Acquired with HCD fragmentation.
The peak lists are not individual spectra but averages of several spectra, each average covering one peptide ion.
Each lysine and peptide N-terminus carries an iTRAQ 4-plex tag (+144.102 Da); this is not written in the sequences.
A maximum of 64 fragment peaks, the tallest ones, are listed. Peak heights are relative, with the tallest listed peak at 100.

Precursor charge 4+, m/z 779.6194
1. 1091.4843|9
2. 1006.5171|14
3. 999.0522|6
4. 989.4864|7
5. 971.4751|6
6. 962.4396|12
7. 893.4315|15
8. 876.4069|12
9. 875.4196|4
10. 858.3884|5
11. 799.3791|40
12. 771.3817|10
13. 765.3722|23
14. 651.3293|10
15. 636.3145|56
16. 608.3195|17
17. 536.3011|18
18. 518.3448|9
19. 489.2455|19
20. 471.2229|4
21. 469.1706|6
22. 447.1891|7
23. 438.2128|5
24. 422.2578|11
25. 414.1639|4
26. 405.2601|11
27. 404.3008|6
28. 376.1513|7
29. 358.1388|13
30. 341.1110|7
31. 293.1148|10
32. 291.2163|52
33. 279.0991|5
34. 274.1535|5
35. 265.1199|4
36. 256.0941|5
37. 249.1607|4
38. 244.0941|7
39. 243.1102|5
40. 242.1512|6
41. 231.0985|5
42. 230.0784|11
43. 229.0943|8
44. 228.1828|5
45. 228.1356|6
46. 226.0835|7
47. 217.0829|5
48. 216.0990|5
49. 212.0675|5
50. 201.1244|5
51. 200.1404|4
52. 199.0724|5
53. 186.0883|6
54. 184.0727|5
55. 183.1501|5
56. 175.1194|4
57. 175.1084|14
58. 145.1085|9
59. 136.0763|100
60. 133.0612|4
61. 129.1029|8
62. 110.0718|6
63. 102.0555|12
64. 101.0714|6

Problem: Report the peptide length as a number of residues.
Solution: 24 amino acid residues.

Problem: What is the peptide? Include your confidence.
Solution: ETNFYYENGGQIYDTGIIQNDNMK
P(correct): 0.99

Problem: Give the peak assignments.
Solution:
291.2163: y1
422.2578: y2
536.3011: y3
651.3293: y4
765.3722: y5
893.4315: y6
1006.5171: y7
274.1535: b1
489.2455: b3
636.3145: b4
799.3791: b5
962.4396: b6
1091.4843: b7
875.4196: y6-18
876.4069: y6-17
438.2128: y6-18^2
989.4864: y7-17
608.3195: a4
771.3817: a5
186.0883: int GQ
199.0724: int DT-18
216.0990: int TN
217.0829: int DT
226.0835: int EN-18
229.0943: int NGG
230.0784: int ND
242.1512: int QI
243.1102: int QN
244.0941: int EN
265.1199: int YE-28
279.0991: int YD
293.1148: int YE
358.1388: int QND
471.2229: int IQND
101.0714: imm. Q
102.0555: imm. E
136.0763: imm. Y
145.1085: whole tag